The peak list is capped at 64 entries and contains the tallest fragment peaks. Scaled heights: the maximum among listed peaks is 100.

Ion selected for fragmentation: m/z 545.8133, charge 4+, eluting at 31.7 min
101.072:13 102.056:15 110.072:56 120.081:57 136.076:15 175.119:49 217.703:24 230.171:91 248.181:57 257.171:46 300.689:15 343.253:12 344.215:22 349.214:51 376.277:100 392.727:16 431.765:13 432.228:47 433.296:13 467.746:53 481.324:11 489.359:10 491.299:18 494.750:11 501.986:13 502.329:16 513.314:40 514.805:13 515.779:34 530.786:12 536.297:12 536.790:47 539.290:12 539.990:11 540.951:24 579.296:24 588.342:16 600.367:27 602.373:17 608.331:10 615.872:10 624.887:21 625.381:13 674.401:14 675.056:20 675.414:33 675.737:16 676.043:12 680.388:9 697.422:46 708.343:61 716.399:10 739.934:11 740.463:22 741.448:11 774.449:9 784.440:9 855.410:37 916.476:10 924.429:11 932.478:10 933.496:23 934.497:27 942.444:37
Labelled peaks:
376.277 y1+ +K(+229.16)
481.324 y4++ +EVK(+229.16)
624.887 y7++ +GTE
344.215 b1+ +(+229.16)-N
588.342 b3+ +PF
932.478 b6+ +SEQ
615.872 y7-H2O++
680.388 y8-NH3++
101.072 imm(Q)
102.056 imm(E)
120.081 imm(F)
230.171 tag ion
Possible identities: {"(+229.16)-NPFSEQGTEEVK(+229.16)K(+229.16)": "90%"}
Modified residues: a TMT 6/10/11-plex tag on the N-terminus, a TMT 6/10/11-plex tag on K12 and a TMT 6/10/11-plex tag on K13 | Calculated mass: 2179.2093 Da | Bonds covered: 5 of 12 | Source protein: Coiled coil domain containing 88A (Ccdc88a, A0ABK0LW68) | Location: 111-123 | Observed mass: 2179.224 Da | Order not shown by the fragments: P2-F3, S4-Q6, G7-E9, E10-K12

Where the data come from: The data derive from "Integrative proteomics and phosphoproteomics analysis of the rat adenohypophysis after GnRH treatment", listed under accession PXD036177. Species of origin: Rattus norvegicus. Digestion protease: trypsin. The peptide ions were fragmented by HCD; the mass spectrometer was Q Exactive HF.